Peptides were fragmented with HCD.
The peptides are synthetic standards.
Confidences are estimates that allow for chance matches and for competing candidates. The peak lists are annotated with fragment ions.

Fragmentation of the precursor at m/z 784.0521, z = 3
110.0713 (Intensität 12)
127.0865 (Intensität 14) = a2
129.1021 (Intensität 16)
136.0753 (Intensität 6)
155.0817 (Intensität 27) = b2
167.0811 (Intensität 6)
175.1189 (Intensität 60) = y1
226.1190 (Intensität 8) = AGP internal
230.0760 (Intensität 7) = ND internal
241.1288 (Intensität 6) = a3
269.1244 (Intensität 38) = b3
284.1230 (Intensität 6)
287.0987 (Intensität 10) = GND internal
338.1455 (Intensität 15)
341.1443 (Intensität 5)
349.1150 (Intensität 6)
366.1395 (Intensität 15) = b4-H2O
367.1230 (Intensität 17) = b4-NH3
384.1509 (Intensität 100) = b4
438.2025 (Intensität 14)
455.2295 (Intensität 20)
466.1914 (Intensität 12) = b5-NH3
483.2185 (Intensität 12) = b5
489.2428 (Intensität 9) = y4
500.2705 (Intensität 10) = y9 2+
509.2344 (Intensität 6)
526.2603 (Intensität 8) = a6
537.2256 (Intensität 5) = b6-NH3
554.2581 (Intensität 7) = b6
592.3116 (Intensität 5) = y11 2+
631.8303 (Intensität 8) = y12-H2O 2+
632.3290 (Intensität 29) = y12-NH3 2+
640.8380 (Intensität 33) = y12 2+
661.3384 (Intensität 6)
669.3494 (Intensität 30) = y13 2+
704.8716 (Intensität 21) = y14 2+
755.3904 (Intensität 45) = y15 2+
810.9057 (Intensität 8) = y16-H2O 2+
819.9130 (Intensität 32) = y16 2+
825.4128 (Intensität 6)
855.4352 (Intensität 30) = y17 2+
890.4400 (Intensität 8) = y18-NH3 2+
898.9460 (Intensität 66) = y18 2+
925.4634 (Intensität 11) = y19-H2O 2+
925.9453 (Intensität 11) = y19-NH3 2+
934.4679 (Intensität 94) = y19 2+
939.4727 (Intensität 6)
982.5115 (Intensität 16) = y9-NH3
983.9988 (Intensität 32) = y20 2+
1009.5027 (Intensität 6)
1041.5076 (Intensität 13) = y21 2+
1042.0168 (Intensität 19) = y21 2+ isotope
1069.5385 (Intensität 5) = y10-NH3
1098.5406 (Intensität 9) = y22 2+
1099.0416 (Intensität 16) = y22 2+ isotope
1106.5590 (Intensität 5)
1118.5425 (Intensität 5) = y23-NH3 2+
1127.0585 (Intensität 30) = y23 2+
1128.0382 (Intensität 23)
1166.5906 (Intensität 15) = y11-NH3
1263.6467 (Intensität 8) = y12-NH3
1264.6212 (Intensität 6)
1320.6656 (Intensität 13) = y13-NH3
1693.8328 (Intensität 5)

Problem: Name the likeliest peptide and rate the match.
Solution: PGNDVASAETAGPPSPSGIRAQDR, 99%